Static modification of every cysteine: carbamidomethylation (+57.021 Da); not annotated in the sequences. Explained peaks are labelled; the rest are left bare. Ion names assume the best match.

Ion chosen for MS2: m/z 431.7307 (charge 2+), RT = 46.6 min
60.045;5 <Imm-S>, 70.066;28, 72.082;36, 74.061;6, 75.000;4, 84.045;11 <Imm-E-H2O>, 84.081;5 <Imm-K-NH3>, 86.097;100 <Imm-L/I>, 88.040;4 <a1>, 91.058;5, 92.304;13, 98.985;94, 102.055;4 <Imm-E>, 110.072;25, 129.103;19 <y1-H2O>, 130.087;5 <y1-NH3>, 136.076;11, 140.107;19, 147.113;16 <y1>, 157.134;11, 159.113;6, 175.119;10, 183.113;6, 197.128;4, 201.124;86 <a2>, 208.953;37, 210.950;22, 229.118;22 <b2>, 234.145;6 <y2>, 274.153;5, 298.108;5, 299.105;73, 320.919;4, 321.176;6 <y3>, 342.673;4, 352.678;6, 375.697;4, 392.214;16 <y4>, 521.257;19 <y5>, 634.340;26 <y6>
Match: DLLEASSK
Estimated probability: 99%
Modified residues: none
Chemical formula: C36H63N9O15
Monoisotopic mass: 861.4444 Da
Intensity explained: 45%
Backbone bonds with an ion: 6 of 7
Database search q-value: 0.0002
Source protein: DnaJ homolog subfamily C member 15 (Dnajc15, Q78YY6)
Position in protein: 140-147
Organism: Mus musculus

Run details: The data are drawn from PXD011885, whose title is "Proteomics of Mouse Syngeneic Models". The origin of the sample is Mus musculus. Lysis in 100 mM sodium carbonate; 20,000 g pellet as membrane fraction solubilised in RIPA; FASP digestion with trypsin/LysC; nano-LC C18 EASY-Spray column on Q Exactive, label-free (LFQ). The sample: strain: MC38; tumor type: colorectal cancer; extract: membrane-enriched fraction. The sample was digested using trypsin. Spectra were acquired by HCD fragmentation; the instrument was Q Exactive.